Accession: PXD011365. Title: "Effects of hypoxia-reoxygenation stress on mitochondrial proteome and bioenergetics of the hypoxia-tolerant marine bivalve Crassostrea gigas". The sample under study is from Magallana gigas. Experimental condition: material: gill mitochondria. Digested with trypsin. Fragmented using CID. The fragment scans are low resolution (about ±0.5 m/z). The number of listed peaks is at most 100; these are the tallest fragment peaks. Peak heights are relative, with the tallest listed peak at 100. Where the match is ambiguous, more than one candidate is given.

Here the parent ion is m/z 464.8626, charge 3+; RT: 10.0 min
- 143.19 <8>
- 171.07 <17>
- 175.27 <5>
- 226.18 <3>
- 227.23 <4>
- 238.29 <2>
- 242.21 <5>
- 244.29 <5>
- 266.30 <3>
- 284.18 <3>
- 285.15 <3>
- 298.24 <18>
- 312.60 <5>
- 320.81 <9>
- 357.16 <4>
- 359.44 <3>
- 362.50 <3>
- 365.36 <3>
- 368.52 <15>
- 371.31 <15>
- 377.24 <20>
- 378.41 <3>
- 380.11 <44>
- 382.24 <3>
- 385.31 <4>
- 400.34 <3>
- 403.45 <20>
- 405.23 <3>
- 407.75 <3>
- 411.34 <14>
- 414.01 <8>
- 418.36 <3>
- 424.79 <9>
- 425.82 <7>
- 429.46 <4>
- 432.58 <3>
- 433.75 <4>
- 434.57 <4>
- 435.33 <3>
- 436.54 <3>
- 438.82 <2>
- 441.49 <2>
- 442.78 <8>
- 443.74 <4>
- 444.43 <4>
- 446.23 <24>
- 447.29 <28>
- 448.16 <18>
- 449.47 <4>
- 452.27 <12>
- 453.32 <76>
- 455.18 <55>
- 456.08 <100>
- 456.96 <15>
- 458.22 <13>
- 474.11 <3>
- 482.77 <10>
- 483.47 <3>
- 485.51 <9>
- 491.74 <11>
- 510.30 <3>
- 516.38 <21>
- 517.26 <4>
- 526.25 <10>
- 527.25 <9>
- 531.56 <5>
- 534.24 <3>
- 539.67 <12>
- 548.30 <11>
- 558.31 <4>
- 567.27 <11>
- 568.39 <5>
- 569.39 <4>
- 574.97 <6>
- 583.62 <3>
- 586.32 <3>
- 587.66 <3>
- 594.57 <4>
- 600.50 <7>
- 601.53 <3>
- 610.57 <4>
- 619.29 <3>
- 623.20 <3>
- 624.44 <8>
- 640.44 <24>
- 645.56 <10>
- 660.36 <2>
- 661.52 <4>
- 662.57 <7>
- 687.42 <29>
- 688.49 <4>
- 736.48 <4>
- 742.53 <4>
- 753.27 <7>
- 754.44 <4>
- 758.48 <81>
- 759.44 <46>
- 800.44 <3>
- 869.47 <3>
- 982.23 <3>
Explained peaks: y2+ +AH (227.23), y3+ +A (298.24), y4+ +I (411.34), y5+ +D (526.25), y6+ +N (640.44), y6++ (320.81), y7++ +E (385.31), y8++ +G (414.01), b4+ (453.32), b5+ +N (567.27), b7+ +GE (753.27), b7++ (377.24), b9++ +ND (491.74), b10++ +I (548.30), b9-H2O++ (482.77), b5+ iso1 (568.39), b7+ iso1 (754.44)
Plausible peptides:
#1 HDAENGENDIAAH | confident, 99%
Molecular formula: C55H81N19O24; Calculated monoisotopic mass: 1391.5702 Da; Error: -3.0 ppm; Bond coverage: 8 of 12; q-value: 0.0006; Measured neutral mass: 1391.566 Da; Specificity: one end was not made by the enzyme